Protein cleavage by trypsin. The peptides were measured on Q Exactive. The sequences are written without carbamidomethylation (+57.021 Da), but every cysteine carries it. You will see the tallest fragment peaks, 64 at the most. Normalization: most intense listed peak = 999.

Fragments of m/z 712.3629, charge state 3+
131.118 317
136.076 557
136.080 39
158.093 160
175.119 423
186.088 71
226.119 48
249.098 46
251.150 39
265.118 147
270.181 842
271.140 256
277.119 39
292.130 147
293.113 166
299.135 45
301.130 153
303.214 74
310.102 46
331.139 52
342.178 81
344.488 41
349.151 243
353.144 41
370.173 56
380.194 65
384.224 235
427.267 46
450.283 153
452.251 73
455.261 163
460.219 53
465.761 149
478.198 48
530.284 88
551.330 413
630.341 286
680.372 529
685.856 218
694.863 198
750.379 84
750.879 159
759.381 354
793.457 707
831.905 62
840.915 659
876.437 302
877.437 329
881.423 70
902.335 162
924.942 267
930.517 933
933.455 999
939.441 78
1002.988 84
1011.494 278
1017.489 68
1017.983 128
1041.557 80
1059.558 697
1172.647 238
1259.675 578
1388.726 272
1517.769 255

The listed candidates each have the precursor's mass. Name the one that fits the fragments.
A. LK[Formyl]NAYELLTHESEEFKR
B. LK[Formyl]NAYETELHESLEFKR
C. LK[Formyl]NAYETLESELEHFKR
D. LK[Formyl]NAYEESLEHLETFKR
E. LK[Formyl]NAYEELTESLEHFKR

D (LK[Formyl]NAYEESLEHLETFKR).

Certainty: very likely, 90%
Explained peaks: y15++ (933.455); y7 (930.517); b2 (270.181); y6 (793.457); y8 (1059.558); y13++ (840.915); y10 (1259.675); imm(Y) (136.076); y5 (680.372); y1 (175.119); y4 (551.330); y12++ (759.381); y14++ (876.437); y10++ (630.341); y16++ (1011.494); y11 (1388.726); y15-NH3++ (924.942); K[Formyl]N internal (271.140); y12 (1517.769); NAY internal (349.151); y9 (1172.647); b3 (384.224); y11-H2O++ (685.856); y11++ (694.863); YE internal (293.113); b4 (455.261); y1-NH3 (158.093); y3 (450.283); y7++ (465.761); YE-CO internal (265.118); y8++ (530.284); y16-NH3++ (1002.988); y12-H2O++ (750.379); K[Formyl]NA internal (342.178); y8-H2O (1041.557); y2 (303.214); NA internal (186.088); LEH internal (380.194); y13-H2O++ (831.905); a4 (427.267); HL internal (251.150)